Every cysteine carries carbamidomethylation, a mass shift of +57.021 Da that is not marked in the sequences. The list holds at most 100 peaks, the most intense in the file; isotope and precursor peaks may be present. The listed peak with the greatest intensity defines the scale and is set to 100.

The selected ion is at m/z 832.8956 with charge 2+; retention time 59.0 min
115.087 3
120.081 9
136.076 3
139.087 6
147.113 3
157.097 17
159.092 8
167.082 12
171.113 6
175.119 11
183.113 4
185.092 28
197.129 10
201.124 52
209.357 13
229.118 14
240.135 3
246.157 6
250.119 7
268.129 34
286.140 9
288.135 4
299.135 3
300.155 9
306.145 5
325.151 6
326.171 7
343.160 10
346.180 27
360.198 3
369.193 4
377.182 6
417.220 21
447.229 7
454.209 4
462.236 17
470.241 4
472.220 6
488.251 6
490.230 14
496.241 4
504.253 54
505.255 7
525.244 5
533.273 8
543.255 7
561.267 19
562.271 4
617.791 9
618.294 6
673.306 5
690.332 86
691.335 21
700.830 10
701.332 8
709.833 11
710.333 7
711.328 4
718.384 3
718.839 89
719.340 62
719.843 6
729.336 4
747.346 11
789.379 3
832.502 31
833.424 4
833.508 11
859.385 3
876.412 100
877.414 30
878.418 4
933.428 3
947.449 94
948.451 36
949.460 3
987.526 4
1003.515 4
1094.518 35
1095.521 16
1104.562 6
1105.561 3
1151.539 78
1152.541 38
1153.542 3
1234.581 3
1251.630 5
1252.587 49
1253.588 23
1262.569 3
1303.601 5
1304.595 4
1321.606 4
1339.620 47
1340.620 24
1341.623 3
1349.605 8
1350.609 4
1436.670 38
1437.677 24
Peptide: DLPSTGFAWWSGNAR - near certain
Modifications: none | Calculated mass: 1663.7743 Da | Precursor error: +1.4 ppm | Bonds covered: 13 of 14 | Neutral mass: 1663.777 Da | Stretches of unproven order: D1-L2
Fragment ions:
y7	876.412
y8	947.449
y13²⁺	718.839
y6	690.332
y10	1151.539
y13²⁺ M+1	719.340
y5	504.253
a2	201.124
y11	1252.587
y12	1339.620
y10 M+1	1152.541
y13	1436.670
y8 M+1	948.451
y9	1094.518
int(PST-H2O)	268.129
y7 M+1	877.414
int(PS)	185.092
y12 M+1	1340.620
y13 M+1	1437.677
y11 M+1	1253.588
y4	417.220
y6 M+1	691.335
int(PSTGFA)	561.267
int(PS-CO)	157.097
y9 M+1	1095.521
b2	229.118
int(PSTGF)	490.230
int(PS-H2O)	167.082
y1	175.119
y13-H2O²⁺	709.833
int(PSTG)	343.160
immonium F	120.081
int(PST)	286.140
y11-H2O²⁺	617.791
immonium W	159.092
y13-H2O²⁺ M+1	710.333
y5 M+1	505.255
b3	326.171
y11-H2O²⁺ M+1	618.294
y13²⁺ M+2	719.843
y2	246.157
int(TGFA)	377.182
int(TGF)	306.145
y6-NH3	673.306
int(TGF-H2O)	288.135
y7 M+2	878.418
b5-H2O	496.241
int(PSTGFA) M+1	562.271
y12-H2O	1321.606
y12 M+2	1341.623
b8	789.379
y8 M+2	949.460
y11-H2O	1234.581
y3	360.198
y10 M+2	1153.542
y7-NH3	859.385

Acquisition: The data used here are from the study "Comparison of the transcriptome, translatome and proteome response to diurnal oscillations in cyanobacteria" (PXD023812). The sample under study is from Synechocystis sp. PCC 6803 substr. GT-I. The sample: strain: PCC 6803 substrain GT-I; material: cells; medium: BG-11; setting: turbidostat photobioreactor, artificial day-night light regime, 7% CO2. Digestion of the proteins employed trypsin. Setup: Q Exactive HF, HCD.